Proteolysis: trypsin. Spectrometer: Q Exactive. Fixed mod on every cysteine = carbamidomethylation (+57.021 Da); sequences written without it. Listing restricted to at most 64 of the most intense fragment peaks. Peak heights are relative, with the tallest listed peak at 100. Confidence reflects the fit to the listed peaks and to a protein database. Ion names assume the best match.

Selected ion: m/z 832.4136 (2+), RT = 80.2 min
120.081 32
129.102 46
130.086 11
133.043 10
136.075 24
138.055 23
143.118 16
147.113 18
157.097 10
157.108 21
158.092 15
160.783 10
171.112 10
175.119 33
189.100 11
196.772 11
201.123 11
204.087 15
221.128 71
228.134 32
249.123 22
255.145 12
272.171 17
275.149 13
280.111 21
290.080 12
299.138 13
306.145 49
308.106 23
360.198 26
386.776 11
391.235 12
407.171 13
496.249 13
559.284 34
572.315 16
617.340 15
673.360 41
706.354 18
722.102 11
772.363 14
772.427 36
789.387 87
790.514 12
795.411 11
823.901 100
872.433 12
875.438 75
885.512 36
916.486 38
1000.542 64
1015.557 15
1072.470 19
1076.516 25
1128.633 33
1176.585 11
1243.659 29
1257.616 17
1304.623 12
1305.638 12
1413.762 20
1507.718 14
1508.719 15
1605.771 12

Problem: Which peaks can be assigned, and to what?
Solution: 175.119 is y1; 360.198 is y3; 875.438 is y7; 1257.616 is y11; 1507.718 is y13; 617.340 is b5; 789.387 is b7; 1015.557 is b9; 1304.623 is b11; 157.108 is y1-H2O; 158.092 is y1-NH3; 772.363 is b7-NH3; 823.901 is precursor-NH3++; 133.043 is imm(C(cam)); 136.075 is imm(Y); 1508.719 is y13 13C

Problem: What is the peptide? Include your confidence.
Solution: RYSPLGDLLCEQGR - 0.99

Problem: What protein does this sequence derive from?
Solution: Peroxisomal bifunctional enzyme (ehhadh, A0A8C4NT06), residues 553 to 566.

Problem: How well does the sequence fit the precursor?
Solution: From the calculated m/z, 832.4147, an error of -1.3 ppm follows.

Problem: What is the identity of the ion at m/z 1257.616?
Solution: The ion y11 gives the peak at m/z 1257.616; it corresponds to the last 11 residues (PLGDLLCEQGR), charge 1+.